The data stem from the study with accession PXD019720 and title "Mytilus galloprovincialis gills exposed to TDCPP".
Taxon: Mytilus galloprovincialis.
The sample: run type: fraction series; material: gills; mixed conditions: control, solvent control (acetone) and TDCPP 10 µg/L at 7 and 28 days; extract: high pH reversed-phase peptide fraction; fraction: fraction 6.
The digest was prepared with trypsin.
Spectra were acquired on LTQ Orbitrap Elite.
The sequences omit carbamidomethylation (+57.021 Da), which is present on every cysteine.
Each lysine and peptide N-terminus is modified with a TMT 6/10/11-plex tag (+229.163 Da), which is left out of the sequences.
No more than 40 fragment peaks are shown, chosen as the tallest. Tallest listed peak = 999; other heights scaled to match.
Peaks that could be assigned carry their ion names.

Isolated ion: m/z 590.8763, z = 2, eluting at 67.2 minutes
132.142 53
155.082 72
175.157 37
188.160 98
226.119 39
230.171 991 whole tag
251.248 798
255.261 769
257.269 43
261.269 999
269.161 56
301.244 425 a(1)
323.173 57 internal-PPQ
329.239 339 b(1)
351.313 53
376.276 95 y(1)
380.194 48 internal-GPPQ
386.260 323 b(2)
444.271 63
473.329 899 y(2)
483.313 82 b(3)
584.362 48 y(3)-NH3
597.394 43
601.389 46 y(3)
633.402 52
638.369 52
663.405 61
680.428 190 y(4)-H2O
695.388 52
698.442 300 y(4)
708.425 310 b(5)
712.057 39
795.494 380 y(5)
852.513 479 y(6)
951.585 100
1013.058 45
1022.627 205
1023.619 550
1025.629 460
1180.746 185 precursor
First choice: VGPPQPK
Match probability: 0.99
Could also be: none in contention
Mods: only the fixed ones
Chemical formula: C49[13C]8H95N11[15N]2O13
Intensity explained: 52%
From protein: Dynein heavy chain tail domain-containing protein (MGAL_10B018275, A0A8B6FLH4)
Residues the ladder does not order: none